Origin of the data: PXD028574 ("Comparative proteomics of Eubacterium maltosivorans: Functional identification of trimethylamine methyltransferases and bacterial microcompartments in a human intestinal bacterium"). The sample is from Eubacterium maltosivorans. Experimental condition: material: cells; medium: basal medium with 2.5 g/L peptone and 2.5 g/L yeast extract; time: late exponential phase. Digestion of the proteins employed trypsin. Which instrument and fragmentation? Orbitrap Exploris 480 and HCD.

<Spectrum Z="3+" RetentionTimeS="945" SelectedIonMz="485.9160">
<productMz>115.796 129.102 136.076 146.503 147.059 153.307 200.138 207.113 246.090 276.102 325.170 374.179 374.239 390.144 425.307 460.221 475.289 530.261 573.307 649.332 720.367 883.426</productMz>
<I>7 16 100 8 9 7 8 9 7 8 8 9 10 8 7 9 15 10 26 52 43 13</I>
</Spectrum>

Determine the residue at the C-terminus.
K, that is, lysine.

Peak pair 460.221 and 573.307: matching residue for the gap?
Observed difference: 113.086. Matching residue: leucine or isoleucine (L/I). Residue mass: 113.084.

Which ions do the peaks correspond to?
y3 374.239, y4 475.289, y5 649.332, y5²⁺ 325.170, y6 720.367, y7 883.426, b2 200.138, b4 460.221, b5 573.307, y1-H2O 129.102, internal-AC[Propionamide] 246.090, internal-C[Propionamide]T 276.102, internal-C[Propionamide]TN 390.144, immonium Y 136.076

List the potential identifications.
AKEMLYAC[Propionamide]TNIK (prob. 0.90)

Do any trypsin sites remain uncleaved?
Uncut after K2; total 1.

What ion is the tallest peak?
Peak m/z 136.076 -> immonium Y: the immonium ion of tyrosine.

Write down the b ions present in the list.
b2, b4 and b5.